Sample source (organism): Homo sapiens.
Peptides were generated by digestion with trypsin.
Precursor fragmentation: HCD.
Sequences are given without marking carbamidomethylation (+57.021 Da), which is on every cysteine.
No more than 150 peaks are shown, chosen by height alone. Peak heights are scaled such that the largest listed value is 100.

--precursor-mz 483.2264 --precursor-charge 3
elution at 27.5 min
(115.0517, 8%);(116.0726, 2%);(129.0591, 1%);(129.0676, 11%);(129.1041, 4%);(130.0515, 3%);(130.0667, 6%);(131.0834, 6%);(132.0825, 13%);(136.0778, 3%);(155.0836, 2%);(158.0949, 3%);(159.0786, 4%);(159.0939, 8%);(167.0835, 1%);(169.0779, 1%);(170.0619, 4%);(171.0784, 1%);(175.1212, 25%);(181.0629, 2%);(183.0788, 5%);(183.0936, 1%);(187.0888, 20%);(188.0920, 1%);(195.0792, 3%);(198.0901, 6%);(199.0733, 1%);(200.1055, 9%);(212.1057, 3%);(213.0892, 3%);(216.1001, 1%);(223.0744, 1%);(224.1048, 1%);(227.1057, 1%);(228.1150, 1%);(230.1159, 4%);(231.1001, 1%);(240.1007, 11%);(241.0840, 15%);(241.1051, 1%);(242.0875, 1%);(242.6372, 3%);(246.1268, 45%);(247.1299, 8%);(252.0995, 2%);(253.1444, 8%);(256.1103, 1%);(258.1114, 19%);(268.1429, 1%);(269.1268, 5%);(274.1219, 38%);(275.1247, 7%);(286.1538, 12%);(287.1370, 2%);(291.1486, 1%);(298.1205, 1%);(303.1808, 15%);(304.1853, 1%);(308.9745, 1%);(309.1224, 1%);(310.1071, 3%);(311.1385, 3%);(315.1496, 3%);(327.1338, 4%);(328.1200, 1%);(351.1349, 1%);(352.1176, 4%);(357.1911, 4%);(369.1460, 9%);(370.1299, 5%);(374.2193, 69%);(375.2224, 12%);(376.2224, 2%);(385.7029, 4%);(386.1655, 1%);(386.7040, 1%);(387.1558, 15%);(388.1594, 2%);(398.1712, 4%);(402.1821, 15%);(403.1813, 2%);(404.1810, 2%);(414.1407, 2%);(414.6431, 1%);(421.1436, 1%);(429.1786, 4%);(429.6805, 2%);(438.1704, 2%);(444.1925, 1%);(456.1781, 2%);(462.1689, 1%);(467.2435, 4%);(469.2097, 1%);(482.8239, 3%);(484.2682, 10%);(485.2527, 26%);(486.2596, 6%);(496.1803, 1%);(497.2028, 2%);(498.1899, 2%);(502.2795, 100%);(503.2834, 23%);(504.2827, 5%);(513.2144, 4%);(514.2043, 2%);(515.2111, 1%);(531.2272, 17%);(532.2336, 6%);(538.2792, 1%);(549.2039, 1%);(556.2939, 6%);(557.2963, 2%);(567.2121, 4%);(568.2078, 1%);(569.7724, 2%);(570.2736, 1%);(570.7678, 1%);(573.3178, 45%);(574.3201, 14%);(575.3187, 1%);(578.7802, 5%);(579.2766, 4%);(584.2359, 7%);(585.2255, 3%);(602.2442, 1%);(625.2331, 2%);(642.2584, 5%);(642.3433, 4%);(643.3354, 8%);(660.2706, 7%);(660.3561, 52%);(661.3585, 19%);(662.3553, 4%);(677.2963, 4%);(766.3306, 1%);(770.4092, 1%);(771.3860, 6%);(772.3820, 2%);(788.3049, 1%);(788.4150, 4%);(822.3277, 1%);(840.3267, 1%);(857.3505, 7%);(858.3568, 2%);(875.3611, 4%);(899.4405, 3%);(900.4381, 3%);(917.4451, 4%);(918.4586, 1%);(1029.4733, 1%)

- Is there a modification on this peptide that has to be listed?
  No, there is none to report.

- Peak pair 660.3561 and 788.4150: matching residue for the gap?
  The interval measures 128.0589 and matches glutamine (Q), residue mass 128.0586.

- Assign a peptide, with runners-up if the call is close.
  1. SWQEEQSAQAQR (99%)

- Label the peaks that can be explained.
  502.2795 -> y4 | 374.2193 -> y3 | 660.3561 -> y6 | 246.1268 -> a2 | 573.3178 -> y5 | 274.1219 -> b2 | 485.2527 -> y4-NH3 | 175.1212 -> y1 | 503.2834 -> y4 iso1 | 258.1114 -> int. QE | 661.3585 -> y6 iso1 | 531.2272 -> b4 | 303.1808 -> y2 | 387.1558 -> int. QEE | 402.1821 -> b3 | 574.3201 -> y5 iso1 | 286.1538 -> y2-NH3 | 375.2224 -> y3 iso1 | 240.1007 -> int. QE-H2O | 484.2682 -> y4-H2O | 369.1460 -> int. QEE-H2O | 200.1055 -> int. AQ | 159.0939 -> imm W | 247.1299 -> a2 iso1 | 857.3505 -> b7-H2O | 660.2706 -> b5 | 275.1247 -> b2 iso1 | 486.2596 -> y4-NH3 iso1 | 556.2939 -> y5-NH3 | 771.3860 -> y7-NH3 | 532.2336 -> b4 iso1 | 198.0901 -> int. QS-H2O | 131.0834 -> int. SA-CO | 269.1268 -> int. QSA-H2O | 642.2584 -> b5-H2O | 578.7802 -> y10-H2O++ | 504.2827 -> y4 iso2 | 159.0786 -> int. SA | 230.1159 -> int. QE-CO | 357.1911 -> y3-NH3 | 642.3433 -> y6-H2O | 875.3611 -> b7 | 513.2144 -> b4-H2O | 788.4150 -> y7 | 579.2766 -> y10-H2O++ iso1 | 385.7029 -> y7-H2O++ | 158.0949 -> y1-NH3 | 900.4381 -> y8-H2O iso1 | 315.1496 -> int. WQ | 899.4405 -> y8-H2O | 858.3568 -> b7-H2O iso1 | 403.1813 -> b3 iso1 | 287.1370 -> int. QSA | 388.1594 -> int. QEE iso1 | 514.2043 -> b4-NH3 | 557.2963 -> y5-NH3 iso1 | 376.2224 -> y3 iso2 | 216.1001 -> int. QS | 575.3187 -> y5 iso2 | 241.1051 -> int. QE-H2O iso1 | 304.1853 -> y2 iso1 | 444.1925 -> int. WQE | 256.1103 -> b2-H2O | 1029.4733 -> y9-NH3

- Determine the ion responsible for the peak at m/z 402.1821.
  The peak at m/z 402.1821 is assigned to b3, which represents the first 3 residues (SWQ), charge 1+.